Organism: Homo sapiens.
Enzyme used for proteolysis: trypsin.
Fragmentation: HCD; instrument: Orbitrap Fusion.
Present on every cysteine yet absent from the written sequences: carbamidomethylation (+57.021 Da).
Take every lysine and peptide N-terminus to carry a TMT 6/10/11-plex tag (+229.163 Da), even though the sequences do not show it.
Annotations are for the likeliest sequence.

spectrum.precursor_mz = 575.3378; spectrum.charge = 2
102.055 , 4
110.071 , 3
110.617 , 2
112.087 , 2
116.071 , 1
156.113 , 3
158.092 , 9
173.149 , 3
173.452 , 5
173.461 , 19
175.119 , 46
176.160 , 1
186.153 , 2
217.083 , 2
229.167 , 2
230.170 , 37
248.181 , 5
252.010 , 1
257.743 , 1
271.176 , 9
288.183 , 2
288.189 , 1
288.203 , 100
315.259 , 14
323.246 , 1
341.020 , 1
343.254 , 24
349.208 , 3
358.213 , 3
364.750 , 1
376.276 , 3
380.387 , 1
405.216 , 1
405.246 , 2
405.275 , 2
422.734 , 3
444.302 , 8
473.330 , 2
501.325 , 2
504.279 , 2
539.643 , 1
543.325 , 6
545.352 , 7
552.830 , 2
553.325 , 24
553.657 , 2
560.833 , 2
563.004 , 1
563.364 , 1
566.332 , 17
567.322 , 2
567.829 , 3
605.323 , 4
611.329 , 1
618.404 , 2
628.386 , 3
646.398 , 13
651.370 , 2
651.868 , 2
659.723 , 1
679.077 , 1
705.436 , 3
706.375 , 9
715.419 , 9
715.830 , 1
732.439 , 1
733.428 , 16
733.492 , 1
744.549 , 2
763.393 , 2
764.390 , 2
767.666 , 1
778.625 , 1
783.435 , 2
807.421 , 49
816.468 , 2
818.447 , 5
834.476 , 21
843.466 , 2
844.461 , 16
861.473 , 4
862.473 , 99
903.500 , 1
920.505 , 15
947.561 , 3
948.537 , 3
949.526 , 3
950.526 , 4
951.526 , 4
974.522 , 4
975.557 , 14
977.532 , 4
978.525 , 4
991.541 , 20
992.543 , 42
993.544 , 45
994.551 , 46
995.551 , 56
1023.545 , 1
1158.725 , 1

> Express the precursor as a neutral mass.
Applying (m/z − 1.00728) × 2 yields 1148.661 Da.

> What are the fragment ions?
175.119 = y1 | 288.203 = y2 | 504.279 = y4 | 605.323 = y5 | 706.375 = y6 | 807.421 = y7 | 343.254 = b1 | 444.302 = b2 | 545.352 = b3 | 646.398 = b4 | 733.428 = b5 | 862.473 = b6 | 975.557 = b7 | 158.092 = y1-NH3 | 271.176 = y2-NH3 | 628.386 = b4-H2O | 715.419 = b5-H2O | 844.461 = b6-H2O | 315.259 = a1 | 618.404 = a4 | 705.436 = a5 | 834.476 = a6 | 947.561 = a7 | 566.332 = precursor-H2O^2+ | 217.083 = internal-SE | 102.055 = imm(E) | 112.087 = imm(R-NH3) | 230.170 = tag ion

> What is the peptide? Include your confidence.
ITTTSEIR
Certainty: secure, 99%